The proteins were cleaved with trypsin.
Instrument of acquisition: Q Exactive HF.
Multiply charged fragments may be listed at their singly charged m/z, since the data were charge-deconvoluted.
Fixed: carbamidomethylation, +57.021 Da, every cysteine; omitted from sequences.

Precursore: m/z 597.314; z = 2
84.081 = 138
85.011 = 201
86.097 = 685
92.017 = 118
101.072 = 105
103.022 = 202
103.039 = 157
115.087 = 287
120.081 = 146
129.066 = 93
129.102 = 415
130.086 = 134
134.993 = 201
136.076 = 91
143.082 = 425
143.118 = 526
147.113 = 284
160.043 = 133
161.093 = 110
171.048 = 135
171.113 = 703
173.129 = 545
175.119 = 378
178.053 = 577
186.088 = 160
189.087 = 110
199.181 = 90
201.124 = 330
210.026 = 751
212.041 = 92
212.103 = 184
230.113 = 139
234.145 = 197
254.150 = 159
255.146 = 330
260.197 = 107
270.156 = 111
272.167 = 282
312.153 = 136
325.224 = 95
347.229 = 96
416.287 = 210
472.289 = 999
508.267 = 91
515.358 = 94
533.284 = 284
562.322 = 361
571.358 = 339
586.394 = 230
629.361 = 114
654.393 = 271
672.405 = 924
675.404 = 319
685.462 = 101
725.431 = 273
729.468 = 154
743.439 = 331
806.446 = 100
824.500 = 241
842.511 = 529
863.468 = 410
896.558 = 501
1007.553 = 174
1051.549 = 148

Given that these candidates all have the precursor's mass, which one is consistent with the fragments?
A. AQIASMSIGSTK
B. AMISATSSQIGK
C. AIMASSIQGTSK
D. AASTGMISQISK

AASTGMISQISK, option D. b and y ions matched: 1 for A, 1 for B, 2 for C and 10 for D.

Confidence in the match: 0.99
Explained peaks: 147.113 is y1; 234.145 is y2; 347.229 is y3; 562.322 is y5; 675.404 is y6; 806.446 is y7; 863.468 is y8; 1051.549 is y10; 143.082 is b2; 230.113 is b3; 129.102 is y1-H2O; 130.086 is y1-NH3; 212.103 is b3-H2O; 115.087 is a2; 84.081 is imm. K-NH3; 86.097 is imm. L/I; 101.072 is imm. Q